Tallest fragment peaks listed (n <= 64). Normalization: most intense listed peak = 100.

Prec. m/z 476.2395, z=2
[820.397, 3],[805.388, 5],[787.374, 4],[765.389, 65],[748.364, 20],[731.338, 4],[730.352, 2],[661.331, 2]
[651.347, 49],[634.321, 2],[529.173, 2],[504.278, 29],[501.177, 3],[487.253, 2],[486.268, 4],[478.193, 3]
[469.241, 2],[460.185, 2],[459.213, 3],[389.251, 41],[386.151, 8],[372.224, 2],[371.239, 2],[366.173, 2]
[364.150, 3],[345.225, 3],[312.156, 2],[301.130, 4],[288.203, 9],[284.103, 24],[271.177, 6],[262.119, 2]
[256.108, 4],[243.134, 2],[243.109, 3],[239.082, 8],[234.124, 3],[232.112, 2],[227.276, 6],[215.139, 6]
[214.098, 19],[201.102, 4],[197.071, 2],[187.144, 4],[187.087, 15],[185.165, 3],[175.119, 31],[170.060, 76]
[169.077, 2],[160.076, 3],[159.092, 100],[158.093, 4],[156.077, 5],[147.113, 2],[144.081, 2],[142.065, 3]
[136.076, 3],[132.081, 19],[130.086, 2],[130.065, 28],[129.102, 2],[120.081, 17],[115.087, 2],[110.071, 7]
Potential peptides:
  WNFDTIR (very strong)
PTMs: none
Share of listed intensity explained: 61%
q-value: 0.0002
Measured neutral mass: 950.464 Da
Fragment matches:
120.081 → Imm-F
158.093 → y1-17
159.092 → Imm-W
175.119 → y1
187.144 → int(TI-28)
215.139 → int(TI)
234.124 → int(NF-28)
262.119 → int(NF)
271.177 → y2-17
284.103 → b2-17
288.203 → y2
301.130 → b2
364.150 → int(FDT)
371.239 → y3-18
372.224 → y3-17
389.251 → y3
478.193 → int(NFDT)
486.268 → y4-18
487.253 → y4-17
504.278 → y4
634.321 → y5-17
651.347 → y5
748.364 → y6-17
765.389 → y6

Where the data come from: The digestion used trypsin. Fragmentation mode: HCD.